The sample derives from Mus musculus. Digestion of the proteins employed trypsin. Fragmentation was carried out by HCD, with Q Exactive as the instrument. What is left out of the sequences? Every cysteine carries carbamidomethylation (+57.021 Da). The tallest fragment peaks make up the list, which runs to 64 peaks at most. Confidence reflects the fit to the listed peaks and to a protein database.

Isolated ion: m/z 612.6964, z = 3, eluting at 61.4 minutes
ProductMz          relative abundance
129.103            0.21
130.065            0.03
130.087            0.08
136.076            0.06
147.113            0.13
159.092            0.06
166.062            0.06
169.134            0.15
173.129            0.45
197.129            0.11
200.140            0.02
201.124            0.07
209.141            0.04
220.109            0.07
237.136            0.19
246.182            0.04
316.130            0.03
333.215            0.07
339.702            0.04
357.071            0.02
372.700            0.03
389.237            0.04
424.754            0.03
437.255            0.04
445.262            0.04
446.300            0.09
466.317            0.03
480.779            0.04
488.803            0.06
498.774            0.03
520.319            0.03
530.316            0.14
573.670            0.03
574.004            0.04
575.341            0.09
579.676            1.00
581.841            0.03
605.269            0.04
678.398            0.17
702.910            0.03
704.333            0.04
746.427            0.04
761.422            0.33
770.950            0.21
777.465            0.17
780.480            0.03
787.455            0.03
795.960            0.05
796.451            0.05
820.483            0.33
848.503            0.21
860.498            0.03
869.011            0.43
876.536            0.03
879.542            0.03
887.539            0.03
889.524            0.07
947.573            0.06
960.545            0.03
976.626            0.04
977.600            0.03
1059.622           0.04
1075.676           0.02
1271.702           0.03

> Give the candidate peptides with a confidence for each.
VPVIRPDVAKWELSVK
Assignment confidence: almost certain, 99%

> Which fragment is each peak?
y1-H2O 129.103 | y1-NH3 130.087 | y1 147.113 | imm. W 159.092 | a2 169.134 | int. LS-CO 173.129 | b2 197.129 | int. AK 200.140 | int. LS 201.124 | y2 246.182 | int. WE 316.130 | y3 333.215 | y6-NH3 2+ 372.700 | b7 2+ 389.237 | y7 2+ 445.262 | y4 446.300 | int. PVIR 466.317 | y8 2+ 480.779 | y9 2+ 530.316 | y5 575.341 | y15 3+ 579.676 | int. PVIRPD 678.398 | y6 761.422 | y13 2+ 770.950 | b7 777.465 | b14 2+ 795.960 | y14 2+ 820.483 | y15-NH3 2+ 860.498 | y15 2+ 869.011 | b8 876.536 | y7 889.524 | b9 947.573 | y8 960.545 | y9 1059.622 | b10 1075.676 | y11 1271.702